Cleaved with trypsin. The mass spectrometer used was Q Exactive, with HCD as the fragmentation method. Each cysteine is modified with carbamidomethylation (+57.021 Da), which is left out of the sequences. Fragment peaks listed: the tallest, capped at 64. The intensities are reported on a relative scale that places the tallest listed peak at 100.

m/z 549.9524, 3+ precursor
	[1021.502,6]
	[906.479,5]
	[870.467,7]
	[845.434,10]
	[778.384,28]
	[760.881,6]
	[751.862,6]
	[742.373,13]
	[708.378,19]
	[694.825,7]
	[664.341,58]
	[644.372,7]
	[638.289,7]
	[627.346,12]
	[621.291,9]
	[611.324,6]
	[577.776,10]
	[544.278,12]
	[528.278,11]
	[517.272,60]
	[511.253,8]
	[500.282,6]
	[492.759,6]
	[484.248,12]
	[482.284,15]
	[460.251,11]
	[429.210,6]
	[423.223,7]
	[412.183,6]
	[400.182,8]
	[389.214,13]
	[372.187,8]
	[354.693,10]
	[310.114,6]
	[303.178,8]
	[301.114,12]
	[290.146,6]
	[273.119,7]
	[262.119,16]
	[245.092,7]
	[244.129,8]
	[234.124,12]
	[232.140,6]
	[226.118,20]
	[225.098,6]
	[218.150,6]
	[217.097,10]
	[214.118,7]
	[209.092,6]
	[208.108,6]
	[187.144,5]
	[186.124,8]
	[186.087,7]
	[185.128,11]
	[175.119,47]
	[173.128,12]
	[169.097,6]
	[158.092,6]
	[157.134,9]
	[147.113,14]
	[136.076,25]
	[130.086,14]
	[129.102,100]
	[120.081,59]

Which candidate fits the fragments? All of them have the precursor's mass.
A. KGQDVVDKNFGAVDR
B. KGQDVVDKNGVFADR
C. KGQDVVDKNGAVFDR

KGQDVVDKNFGAVDR, candidate A.

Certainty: 0.99
What each peak is: y5 = 517.272 | immonium F = 120.081 | y6 = 664.341 | y1 = 175.119 | y7 = 778.384 | int NF = 262.119 | y3 = 389.214 | b7 = 742.373 | b6 = 627.346 | precursor-NH3³⁺ = 544.278 | int GQD = 301.114 | int NF-CO = 234.124 | b9-NH3²⁺ = 484.248 | b5 = 528.278 | y4 = 460.251 | y3-NH3 = 372.187 | b2 = 186.124 | y9²⁺ = 511.253 | int DK = 244.129 | int GQDV = 400.182 | y2-NH3 = 273.119 | b8 = 870.467 | int GQ = 186.087 | y1-NH3 = 158.092 | a5 = 500.282 | b4 = 429.210 | y9 = 1021.502 | b9²⁺ = 492.759 | y2 = 290.146 | b4-NH3 = 412.183 | b2-NH3 = 169.097 | y14-NH3²⁺ = 751.862 | y8 = 906.479